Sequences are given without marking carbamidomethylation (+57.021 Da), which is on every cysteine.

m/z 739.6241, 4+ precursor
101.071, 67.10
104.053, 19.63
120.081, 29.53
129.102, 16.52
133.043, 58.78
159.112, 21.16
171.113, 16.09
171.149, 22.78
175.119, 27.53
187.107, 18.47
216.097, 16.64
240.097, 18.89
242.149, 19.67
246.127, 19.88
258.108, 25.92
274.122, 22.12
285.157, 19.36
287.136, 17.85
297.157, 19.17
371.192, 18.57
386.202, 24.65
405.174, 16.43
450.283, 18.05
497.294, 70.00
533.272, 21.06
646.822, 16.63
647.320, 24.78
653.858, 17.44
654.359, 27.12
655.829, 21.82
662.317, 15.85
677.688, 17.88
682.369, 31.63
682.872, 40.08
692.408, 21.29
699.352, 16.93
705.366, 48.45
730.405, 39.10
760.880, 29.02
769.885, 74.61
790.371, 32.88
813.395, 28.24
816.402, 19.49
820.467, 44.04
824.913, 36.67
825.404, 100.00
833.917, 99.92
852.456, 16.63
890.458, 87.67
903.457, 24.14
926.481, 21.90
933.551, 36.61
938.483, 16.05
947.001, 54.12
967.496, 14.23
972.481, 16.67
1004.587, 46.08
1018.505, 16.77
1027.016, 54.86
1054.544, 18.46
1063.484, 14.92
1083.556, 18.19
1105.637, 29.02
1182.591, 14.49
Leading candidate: VSQAFEQLCLLQEVQQQLNSDHRGK
Posterior probability: 99%
Elemental formula: C125H203N39O42S
Theoretical neutral mass: 2954.4669 Da
Matched intensity: 72%
Bonds covered: 18 of 24
Stretches of unproven order: V1-S2, Q3-A4, S20-D21, H22-K25
Assigned peaks: 825.40 (y14-NH3++); 833.92 (y14++); 890.46 (y15++); 769.89 (y13++); 497.29 (y4); 101.07 (immonium Q); 133.04 (immonium C(cam)); 1027.02 (y17++); 947.00 (y16++); 705.37 (y12++); 824.91 (y14-H2O++); 790.37 (b7); 120.08 (immonium F); 760.88 (y13-H2O++); 813.40 (y7); 258.11 (internal EQ); 647.32 (y11-NH3++); 386.20 (b4); 903.46 (b8); 274.12 (internal LC); 926.48 (y8); 655.83 (y11++); 159.11 (a2); 533.27 (b5); 246.13 (internal LC-CO); 242.15 (internal QL); 297.16 (b3-H2O); 240.10 (internal EQ-H2O); 371.19 (internal EQL); 187.11 (b2); 1054.54 (y9); 1083.56 (y18++); 287.14 (internal SQA); 699.35 (y6); 1018.51 (y17-NH3++); 216.10 (internal SQ); 646.82 (y11-H2O++); 129.10 (y1-H2O); 405.17 (internal FEQ); 938.48 (y16-NH3++); 662.32 (b6); 1063.48 (b9); 1182.59 (y10)

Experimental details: In terms of species, the sample is from Homo sapiens. Experimental condition: material: ejaculated spermatozoa. The sample was digested using trypsin. Peptides were fragmented with HCD.